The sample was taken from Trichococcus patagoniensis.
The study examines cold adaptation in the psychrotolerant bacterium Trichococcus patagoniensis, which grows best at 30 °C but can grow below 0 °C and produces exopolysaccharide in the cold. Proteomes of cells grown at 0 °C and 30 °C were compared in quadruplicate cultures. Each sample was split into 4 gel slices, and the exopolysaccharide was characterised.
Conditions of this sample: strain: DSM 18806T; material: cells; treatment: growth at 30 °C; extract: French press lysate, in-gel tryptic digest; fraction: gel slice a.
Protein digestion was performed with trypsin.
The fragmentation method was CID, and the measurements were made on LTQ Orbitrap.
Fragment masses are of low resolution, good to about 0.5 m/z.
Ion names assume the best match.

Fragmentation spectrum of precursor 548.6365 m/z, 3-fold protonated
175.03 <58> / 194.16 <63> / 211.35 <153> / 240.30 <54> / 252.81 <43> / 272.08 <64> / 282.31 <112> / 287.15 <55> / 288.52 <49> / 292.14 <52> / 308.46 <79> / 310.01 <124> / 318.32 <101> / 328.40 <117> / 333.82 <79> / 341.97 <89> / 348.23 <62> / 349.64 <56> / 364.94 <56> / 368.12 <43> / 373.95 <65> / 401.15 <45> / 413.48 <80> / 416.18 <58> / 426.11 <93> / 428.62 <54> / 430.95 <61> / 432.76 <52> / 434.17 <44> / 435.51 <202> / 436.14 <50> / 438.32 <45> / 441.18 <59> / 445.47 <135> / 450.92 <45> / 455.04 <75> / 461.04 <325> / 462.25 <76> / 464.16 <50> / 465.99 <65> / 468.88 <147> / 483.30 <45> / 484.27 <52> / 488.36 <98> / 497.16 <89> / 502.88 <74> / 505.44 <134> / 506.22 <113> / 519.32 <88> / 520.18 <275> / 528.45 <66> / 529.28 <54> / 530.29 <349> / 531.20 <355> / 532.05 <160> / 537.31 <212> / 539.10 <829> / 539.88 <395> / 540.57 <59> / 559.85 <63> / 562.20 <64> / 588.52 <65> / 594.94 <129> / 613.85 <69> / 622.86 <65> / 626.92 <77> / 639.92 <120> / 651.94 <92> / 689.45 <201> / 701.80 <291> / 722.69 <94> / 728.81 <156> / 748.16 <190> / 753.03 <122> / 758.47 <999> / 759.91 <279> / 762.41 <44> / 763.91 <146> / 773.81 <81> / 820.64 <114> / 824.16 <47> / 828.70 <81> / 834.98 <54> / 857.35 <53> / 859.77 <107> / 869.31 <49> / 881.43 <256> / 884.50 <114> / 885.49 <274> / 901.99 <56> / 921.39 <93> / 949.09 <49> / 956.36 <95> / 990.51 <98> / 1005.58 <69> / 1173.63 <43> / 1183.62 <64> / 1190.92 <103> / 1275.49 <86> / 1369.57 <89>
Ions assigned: 445.47 y8^2+, 461.04 y4, 502.88 y9^2+, 651.94 y12^2+, 689.45 y6, 701.80 y13^2+, 758.47 y14^2+, 884.50 b8, 1183.62 b11
Call: KNVIGQDEAIDKVSK (confidence 0.99)
Calculated monoisotopic mass: 1642.8890 Da
Cleavages seen: 8 of 14
From protein: ATP-dependent Clp protease ATP-binding subunit ClpE (C8U37_10190, A0A2T5IR01)
Organism: Trichococcus patagoniensis
Observed mass: 1642.888 Da